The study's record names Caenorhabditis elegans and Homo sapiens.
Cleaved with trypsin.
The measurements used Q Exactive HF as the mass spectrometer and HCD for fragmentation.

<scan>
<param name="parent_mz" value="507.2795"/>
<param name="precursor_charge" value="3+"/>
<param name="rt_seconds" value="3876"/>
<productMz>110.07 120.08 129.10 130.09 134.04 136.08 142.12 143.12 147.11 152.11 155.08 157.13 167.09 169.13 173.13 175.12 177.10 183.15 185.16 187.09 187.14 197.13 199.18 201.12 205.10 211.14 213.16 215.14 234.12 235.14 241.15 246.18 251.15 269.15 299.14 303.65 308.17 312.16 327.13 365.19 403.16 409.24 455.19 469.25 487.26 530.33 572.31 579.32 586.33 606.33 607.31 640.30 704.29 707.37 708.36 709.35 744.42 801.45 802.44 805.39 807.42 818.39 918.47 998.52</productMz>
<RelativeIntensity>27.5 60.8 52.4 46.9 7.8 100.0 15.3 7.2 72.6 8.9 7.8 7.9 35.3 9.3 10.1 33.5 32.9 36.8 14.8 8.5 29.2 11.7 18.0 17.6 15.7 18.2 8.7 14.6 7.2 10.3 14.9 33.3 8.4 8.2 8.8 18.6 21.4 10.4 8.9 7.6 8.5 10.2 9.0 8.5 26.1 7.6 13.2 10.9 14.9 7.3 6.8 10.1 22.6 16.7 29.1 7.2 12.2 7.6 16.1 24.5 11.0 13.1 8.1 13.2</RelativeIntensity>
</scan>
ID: LTLH(+57.02)GLQQYYVK
Match confidence: moderate, 70%
Neutral mass: 1518.817 Da
Assignments:
  136.08 immonium Y
  147.11 y1
  129.10 y1-H2O
  130.09 y1-NH3
  246.18 y2
  187.14 a2
  110.07 immonium H
  215.14 b2
  572.31 y4
  998.52 y8
  197.13 b2-H2O
  579.32 b5
  409.24 y3
  455.19 internal-QYY
  365.19 internal-LH(+57.02)G